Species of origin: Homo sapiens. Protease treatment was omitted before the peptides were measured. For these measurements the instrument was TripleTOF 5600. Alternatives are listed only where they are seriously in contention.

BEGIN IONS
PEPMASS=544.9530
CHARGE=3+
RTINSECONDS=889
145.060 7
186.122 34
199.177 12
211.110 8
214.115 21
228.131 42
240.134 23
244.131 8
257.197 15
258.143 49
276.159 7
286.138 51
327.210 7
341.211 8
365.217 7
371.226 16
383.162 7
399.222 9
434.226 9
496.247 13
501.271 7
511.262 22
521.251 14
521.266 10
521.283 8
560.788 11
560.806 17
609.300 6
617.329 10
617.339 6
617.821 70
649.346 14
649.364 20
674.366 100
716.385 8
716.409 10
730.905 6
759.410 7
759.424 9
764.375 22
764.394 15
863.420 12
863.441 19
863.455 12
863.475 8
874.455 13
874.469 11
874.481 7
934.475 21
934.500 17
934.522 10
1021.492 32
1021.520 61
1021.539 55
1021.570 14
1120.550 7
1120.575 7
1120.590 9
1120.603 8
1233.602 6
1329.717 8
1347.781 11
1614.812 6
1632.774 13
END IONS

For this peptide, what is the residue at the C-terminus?
Methionine, M.

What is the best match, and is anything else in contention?
GDILYRSESVLLHM - 0.99

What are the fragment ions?
- y10²⁺, 617.821
- y11²⁺ +L, 674.366
- y12²⁺ +I, 730.905
- b3 +GDI, 286.138
- b4 +L, 399.222
- b8, 934.475
- b9 +S, 1021.492
- b9²⁺, 511.262
- b10 +V, 1120.575
- b10²⁺, 560.788
- b11²⁺ +L, 617.329
- y10-NH3²⁺, 609.300
- b12-NH3, 1329.717
- a2, 145.060
- a3, 258.143
- a4, 371.226

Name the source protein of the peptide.
E3 ubiquitin-protein ligase TRIM48 (TRIM48, Q8IWZ4), residues 188 to 201.

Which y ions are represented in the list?
y10, y11 and y12.

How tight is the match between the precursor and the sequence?
The calculated m/z comes out at 544.9520, for an error of +1.9 ppm.